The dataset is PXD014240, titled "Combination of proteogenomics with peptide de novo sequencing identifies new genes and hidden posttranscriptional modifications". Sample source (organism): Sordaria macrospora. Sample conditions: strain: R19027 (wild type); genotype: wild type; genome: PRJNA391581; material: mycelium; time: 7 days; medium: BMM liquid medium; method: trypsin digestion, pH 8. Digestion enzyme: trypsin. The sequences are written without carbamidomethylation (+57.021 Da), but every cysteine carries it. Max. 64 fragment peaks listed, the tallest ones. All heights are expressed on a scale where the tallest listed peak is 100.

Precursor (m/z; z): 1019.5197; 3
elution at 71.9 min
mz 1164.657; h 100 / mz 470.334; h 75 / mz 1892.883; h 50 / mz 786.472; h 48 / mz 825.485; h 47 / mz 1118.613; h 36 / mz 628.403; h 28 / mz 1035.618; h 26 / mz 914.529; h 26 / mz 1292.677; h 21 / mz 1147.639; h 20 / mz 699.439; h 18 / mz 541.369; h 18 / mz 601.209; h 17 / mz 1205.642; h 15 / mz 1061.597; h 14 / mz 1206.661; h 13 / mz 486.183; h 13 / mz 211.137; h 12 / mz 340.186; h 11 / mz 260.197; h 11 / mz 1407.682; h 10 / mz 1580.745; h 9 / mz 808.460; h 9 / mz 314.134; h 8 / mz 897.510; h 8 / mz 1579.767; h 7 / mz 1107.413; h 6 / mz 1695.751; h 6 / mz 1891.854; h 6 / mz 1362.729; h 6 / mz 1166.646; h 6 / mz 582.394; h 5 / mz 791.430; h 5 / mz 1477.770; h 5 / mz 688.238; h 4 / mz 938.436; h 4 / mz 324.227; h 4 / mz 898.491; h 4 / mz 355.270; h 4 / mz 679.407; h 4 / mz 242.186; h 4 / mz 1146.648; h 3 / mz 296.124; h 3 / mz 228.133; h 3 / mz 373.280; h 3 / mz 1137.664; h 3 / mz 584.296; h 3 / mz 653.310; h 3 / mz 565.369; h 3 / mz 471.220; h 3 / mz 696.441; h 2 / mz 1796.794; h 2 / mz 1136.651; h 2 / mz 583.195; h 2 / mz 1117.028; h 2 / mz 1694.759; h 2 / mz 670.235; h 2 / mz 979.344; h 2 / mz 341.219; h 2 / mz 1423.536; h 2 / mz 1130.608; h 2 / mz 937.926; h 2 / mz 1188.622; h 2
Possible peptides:
- KLLNLNEPLEPTDGDDSSGFQSASAPLLK (0.99)
Modifications: none
Chemical formula: C133H214N34O48
Calculated mass: 3055.5350 Da
Matched intensity: 87%
Bond coverage: 21 of 28
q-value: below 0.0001
Measured neutral mass: 3055.537 Da
Stretches of unproven order: K1-L2, N4-L5, P8-L9, P11-T12, G14-D16, L28-K29
Fragment annotation:
260.20  y2
373.28  y3
470.33  y4
541.37  y5
628.40  y6
699.44  y7
786.47  y8
914.53  y9
1061.60  y10
1118.61  y11
1205.64  y12
1292.68  y13
1579.77  y16
1694.76  y17
1892.88  y19
242.19  b2
355.27  b3
582.39  b5
696.44  b6
825.49  b7
1035.62  b9
1164.66  b10
1477.77  b13
341.22  y7-H2O++
897.51  y9-NH3
1188.62  y12-NH3
937.93  y19-H2O++
938.44  y19-NH3++
565.37  b5-NH3
679.41  b6-NH3
808.46  b7-NH3
1146.65  b10-H2O
1147.64  b10-NH3
228.13  internal-LN
296.12  internal-PTD-H2O
314.13  internal-PTD
324.23  internal-PLL
340.19  internal-EPL
471.22  internal-NLNE
486.18  internal-PTDGD
601.21  internal-PTDGDD
653.31  internal-PLEPTD